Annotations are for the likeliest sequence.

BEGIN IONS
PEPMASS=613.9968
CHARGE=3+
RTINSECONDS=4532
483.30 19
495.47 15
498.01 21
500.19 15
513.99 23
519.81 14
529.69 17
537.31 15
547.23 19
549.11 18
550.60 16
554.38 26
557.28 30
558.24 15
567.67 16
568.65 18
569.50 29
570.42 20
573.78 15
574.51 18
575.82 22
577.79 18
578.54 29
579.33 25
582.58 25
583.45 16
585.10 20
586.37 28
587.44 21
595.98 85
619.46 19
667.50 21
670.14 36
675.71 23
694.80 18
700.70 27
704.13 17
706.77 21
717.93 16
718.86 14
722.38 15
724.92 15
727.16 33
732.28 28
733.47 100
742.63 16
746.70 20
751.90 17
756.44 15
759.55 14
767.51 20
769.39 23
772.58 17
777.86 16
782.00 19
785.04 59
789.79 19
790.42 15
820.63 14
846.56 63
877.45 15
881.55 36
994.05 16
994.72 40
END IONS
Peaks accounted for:
619.46 y5
733.47 y6 +N
846.56 y7 +L
767.51 b6
881.55 b7 +N
994.72 b8 +I
498.01 b8^2
554.38 b9^2 +L
782.00 b13^2
Possible sequences:
1) LMVEFFNILNEIVMK | 0.90
PTMs: none; Molecular formula: C86H138N18O22S2; Calculated mass: 1838.9675 Da; Observed mass: 1838.969 Da; Order not fixed by the main ion series: L1-F6, E11-V13, M14-K15

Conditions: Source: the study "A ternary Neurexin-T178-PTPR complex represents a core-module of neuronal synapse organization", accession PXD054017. Species in the dataset: Mus musculus and Rattus norvegicus. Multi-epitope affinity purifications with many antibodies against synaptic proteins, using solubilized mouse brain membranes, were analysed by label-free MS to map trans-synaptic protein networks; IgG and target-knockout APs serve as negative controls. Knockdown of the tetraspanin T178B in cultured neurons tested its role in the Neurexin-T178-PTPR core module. Sample conditions: material: brain membrane fraction; treatment: affinity purification with anti-NRX3; method: Orbitrap Elite, CID top10. The protease used was trypsin. MS2 resolution: low (0.5 m/z tolerance).